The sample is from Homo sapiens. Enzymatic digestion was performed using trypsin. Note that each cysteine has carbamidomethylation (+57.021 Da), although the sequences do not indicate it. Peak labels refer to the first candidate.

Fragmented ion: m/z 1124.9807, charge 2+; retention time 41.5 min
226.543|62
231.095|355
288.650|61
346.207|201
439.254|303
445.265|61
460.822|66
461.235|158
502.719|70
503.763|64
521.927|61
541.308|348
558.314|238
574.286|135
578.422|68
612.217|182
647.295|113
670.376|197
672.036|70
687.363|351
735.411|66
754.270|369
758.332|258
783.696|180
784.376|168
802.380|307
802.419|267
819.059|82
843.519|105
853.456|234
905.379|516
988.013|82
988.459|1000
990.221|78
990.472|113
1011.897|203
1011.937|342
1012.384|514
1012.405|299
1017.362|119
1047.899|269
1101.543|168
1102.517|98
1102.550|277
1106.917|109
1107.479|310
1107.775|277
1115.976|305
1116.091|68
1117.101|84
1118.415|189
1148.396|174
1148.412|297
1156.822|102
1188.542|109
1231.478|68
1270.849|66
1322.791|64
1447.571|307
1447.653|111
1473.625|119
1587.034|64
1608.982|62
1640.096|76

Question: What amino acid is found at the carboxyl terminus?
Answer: Lysine, written K.

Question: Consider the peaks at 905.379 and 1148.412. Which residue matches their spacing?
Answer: Gap: 243.033 | Match: tyrosine (Y) with phosphorylation | Residue mass: 243.030

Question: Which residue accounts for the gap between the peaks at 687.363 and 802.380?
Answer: The spacing of 115.017 matches aspartate (D), whose residue mass is 115.027.

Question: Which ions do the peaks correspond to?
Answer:
346.207  y(3) +QAK
461.235  y(4) +D
647.295  y(6) +GE
905.379  y(8) +EE
1148.412  y(9) +Y[Phospho]
1447.571  y(11) +WL
1011.897  y(16)(2+)
558.314  b(5)
687.363  b(6) +E
802.380  b(7) +D
988.459  b(8) +W
1101.543  b(9) +L
1473.625  b(11) +Y[Phospho]E
758.332  y(7)-18
439.254  b(4)-18
784.376  b(7)-18
1115.976  parent-18(2+)
231.095  internal TE
1012.405  y(16)(2+) M+1

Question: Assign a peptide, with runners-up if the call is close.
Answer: LLTETEDWLY[Phospho]EEGEDQAK (confidence 99%)

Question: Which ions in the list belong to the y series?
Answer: y3, y4, y6, y8, y9, y11 and y16.